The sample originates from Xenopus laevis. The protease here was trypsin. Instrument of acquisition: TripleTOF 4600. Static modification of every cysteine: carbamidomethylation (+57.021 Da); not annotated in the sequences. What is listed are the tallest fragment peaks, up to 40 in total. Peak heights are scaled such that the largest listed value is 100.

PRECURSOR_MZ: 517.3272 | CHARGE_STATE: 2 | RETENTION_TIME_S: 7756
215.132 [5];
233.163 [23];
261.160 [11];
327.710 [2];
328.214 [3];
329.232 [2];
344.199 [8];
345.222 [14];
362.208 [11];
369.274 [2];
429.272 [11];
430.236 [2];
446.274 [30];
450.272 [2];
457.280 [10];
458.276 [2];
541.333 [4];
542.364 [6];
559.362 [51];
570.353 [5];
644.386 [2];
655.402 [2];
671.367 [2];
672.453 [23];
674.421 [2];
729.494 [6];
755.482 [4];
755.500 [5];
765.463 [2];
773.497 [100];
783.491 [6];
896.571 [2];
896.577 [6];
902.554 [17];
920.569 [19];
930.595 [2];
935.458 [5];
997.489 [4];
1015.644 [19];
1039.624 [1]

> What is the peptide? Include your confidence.
LFTLLTGLR
ID confidence: secure
Other contenders: none close

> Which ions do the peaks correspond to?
{"y7+": 773.50, "y5+": 559.36, "y4+": 446.27, "a2+": 233.16, "y6+": 672.45, "y8+": 920.57, "y8-H2O+": 902.55, "y3+": 345.22, "internal TLLT": 429.27, "b2+": 261.16, "b3+": 362.21, "b4-H2O+": 457.28, "b3-H2O+": 344.20, "y4-NH3++": 215.13, "y7-H2O+": 755.48, "y6-NH3++": 328.21, "y6-NH3+": 655.40}